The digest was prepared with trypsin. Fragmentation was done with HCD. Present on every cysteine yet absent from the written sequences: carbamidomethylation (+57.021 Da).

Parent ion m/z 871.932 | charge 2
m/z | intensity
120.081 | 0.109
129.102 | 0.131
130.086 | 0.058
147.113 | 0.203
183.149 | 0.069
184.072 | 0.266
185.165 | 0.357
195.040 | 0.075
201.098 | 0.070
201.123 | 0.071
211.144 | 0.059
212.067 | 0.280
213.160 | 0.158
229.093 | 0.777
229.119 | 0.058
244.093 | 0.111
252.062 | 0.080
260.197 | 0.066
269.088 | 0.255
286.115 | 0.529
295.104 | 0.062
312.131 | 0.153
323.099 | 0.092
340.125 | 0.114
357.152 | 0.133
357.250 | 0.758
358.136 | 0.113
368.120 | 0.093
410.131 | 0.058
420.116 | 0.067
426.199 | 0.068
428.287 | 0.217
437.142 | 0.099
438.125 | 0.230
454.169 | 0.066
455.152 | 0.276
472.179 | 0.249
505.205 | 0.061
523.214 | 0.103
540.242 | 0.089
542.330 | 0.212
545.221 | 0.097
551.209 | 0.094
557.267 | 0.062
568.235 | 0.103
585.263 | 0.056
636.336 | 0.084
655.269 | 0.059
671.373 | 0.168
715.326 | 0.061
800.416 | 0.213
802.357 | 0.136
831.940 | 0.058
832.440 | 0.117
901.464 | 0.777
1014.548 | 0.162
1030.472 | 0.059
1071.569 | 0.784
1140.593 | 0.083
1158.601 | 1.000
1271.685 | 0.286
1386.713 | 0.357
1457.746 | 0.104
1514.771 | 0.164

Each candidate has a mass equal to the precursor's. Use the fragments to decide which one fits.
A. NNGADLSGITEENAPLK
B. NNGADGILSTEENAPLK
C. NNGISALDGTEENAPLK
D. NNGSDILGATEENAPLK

Chosen: A (NNGADLSGITEENAPLK). Count of matched b and y ions: 20 for A, 17 for B, 13 for C and 12 for D.

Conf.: 0.99
Fragment ions: 129.102 y(1)-H2O; 130.086 y(1)-NH3; 147.113 y(1); 183.149 int(PL-CO); 201.098 a(2); 201.123 int(LS); 211.144 int(PL); 212.067 b(2)-NH3; 229.093 b(2); 229.119 int(DL); 244.093 int(EN); 260.197 y(2); 269.088 b(3)-NH3; 286.115 b(3); 340.125 b(4)-NH3; 357.152 b(4); 357.250 y(3); 358.136 int(NGAD); 428.287 y(4); 454.169 b(5)-H2O; 455.152 b(5)-NH3; 472.179 b(5); 542.330 y(5); 557.267 a(6); 568.235 b(6)-NH3; 585.263 b(6); 655.269 b(7)-NH3; 671.373 y(6); 800.416 y(7); 901.464 y(8); 1014.548 y(9); 1071.569 y(10); 1140.593 y(11)-H2O; 1158.601 y(11); 1271.685 y(12); 1386.713 y(13); 1457.746 y(14); 1514.771 y(15)